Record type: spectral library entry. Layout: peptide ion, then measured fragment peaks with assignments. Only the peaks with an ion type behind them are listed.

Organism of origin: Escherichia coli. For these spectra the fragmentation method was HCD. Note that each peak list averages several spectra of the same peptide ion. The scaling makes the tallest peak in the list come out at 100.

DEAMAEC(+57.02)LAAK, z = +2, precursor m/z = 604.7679
102.055=7 "E immonium" | 104.053=14 "M immonium" | 129.102=21 "y(1)-H2O" | 130.087=8 "y(1)-NH3" | 133.043=5 "C(cam) immonium" | 147.113=16 "y(1)"
200.140=7 "y(2)-H2O" | 201.124=9 "y(2)-NH3" | 217.082=61 "a(2)" | 218.150=11 "y(2)" | 245.077=100 "b(2)" | 289.187=14 "y(3)"
316.114=44 "b(3)" | 345.160=8 "int(C(+57.02)LA)" | 361.118=10 "int(AEC(+57.02))" | 402.272=6 "y(4)" | 562.303=13 "y(5)" | 691.346=17 "y(6)"
762.382=45 "y(7)" | 893.422=21 "y(8)" | 964.459=18 "y(9)"
Reliability: confident

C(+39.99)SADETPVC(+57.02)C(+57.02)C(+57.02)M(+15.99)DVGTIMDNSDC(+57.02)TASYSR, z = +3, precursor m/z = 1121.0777
133.043=13 "C(cam) immonium" | 136.077=10 "Y immonium" | 169.134=17 "int(PV-CO)" | 175.119=30 "y(1)" | 187.072=12 "int(AD)" | 197.129=11 "int(PV)"
245.077=94 "int(DE)" | 262.151=48 "y(2)" | 284.070=45 "b(3)-H2O" | 302.080=46 "b(3)" | 316.114=15 "int(ADE)" | 321.069=14 "int(C(+57.02)C(+57.02))"
328.115=16 "int(DET-H2O)" | 346.125=44 "int(DET)" | 357.161=23 "int(PVC(+57.02))" | 389.112=15 "a(4)" | 417.108=100 "b(4)" | 425.216=34 "y(3)"
512.247=55 "y(4)" | 528.142=24 "b(5)-H2O" | 546.151=41 "b(5)" | 583.285=31 "y(5)" | 629.187=35 "b(6)-H2O" | 647.200=70 "b(6)"
684.337=27 "y(6)" | 844.361=40 "y(7)" | 959.393=25 "y(8)" | 1046.424=30 "y(9)" | 1160.465=36 "y(10)" | 1275.495=53 "y(11)"
1406.536=55 "y(12)" | 1519.617=11 "y(13)" | 1677.682=21 "y(15)"
Reliability: confident

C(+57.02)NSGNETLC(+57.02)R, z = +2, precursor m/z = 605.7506
133.043=66 "a(1)" | 158.093=12 "y(1)-NH3" | 175.119=71 "y(1)" | 258.055=42 "b(2)-NH3" | 275.081=52 "b(2)" | 318.124=18 "y(2)-NH3"
335.150=45 "y(2)" | 345.086=16 "b(3)-NH3" | 448.234=34 "y(3)" | 549.283=68 "y(4)" | 678.324=39 "y(5)" | 792.370=29 "y(6)"
849.387=65 "y(7)" | 936.419=100 "y(8)"
Reliability: confident

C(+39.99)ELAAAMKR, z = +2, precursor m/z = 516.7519
84.045=6 "E-H2O immonium" | 84.081=6 "K-NH3 immonium" | 86.097=100 "L/I immonium" | 102.055=6 "E immonium" | 104.053=5 "M immonium" | 115.087=4 "int(AA-CO)"
143.081=4 "int(AA)" | 157.133=5 "int(LA-CO)" | 175.119=24 "y(1)" | 185.128=6 "int(LA)" | 273.054=6 "b(2)" | 288.668=9 "y(5) 2+"
303.214=6 "y(2)" | 324.186=12 "y(6) 2+" | 358.143=11 "a(3)" | 380.729=5 "y(7) 2+" | 386.138=45 "b(3)" | 434.255=15 "y(3)"
457.175=18 "b(4)" | 505.291=36 "y(4)" | 528.213=6 "b(5)" | 576.328=47 "y(5)" | 647.365=26 "y(6)"
Reliability: confident

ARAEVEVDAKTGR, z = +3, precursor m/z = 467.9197
102.055=35 "E immonium" | 175.119=48 "y(1)" | 200.140=21 "int(AK)" | 257.658=22 "y(5)-H2O 2+" | 266.663=74 "y(5) 2+" | 333.188=77 "y(3)"
373.712=18 "y(7) 2+" | 428.226=30 "b(4)" | 461.284=36 "y(4)" | 527.295=46 "b(5)" | 532.317=27 "y(5)" | 647.347=67 "y(6)"
656.338=100 "b(6)" | 755.406=14 "b(7)" | 870.432=70 "b(8)"
Reliability: confident